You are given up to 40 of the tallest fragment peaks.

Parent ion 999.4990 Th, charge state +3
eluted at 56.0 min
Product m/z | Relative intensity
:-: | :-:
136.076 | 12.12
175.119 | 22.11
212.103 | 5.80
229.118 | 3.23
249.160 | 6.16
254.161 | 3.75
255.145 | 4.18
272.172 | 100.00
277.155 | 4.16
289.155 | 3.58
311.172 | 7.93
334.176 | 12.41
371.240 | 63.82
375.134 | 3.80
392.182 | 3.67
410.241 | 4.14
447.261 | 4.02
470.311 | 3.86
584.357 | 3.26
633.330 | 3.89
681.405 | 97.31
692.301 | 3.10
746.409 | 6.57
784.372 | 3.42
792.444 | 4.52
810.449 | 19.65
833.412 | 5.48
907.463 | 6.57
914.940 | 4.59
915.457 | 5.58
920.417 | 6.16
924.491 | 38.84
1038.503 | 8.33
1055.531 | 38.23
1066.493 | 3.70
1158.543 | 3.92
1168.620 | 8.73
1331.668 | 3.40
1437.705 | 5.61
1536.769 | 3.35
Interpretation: AVYLGELPHDQDVVEYIMNQ[Deamidated]PNVVPR - secure
Elemental formula: C134H206N34O42S | Calculated monoisotopic mass: 2995.4750 Da | Matched intensity: 95% | Source protein: UDP-glucose:glycoprotein glucosyltransferase 1 (UGGT1, Q9NYU2) | Location: 669-694 | Taxon: Homo sapiens | Measured neutral mass: 2995.475 Da | Order not fixed by the main ion series: A1-Y3, G5-E6, P8-V13
Assigned peaks:
mz,ion
136.076,immonium Y
175.119,y1
212.103,int PN
229.118,int VE
249.160,int YL-CO
254.161,y2-H2O
255.145,y2-NH3
272.172,y2
277.155,int YL
311.172,int PNV
334.176,b3
371.240,y3
375.134,int MNQ[Deamidated]
392.182,int VEY
410.241,int PNVV
447.261,b4
470.311,y4
584.357,y5
633.330,b6
681.405,y6
692.301,int PHDQDV
746.409,b7
810.449,y7
833.412,b15++
907.463,y8-NH3
914.940,b16++
924.491,y8
1038.503,y9-NH3
1055.531,y9
1158.543,b20++
1168.620,y10
1331.668,y11
1437.705,b13
1536.769,b14

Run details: Sample source (organism): Homo sapiens. The enzyme used for digestion was trypsin. Peptides were fragmented with HCD.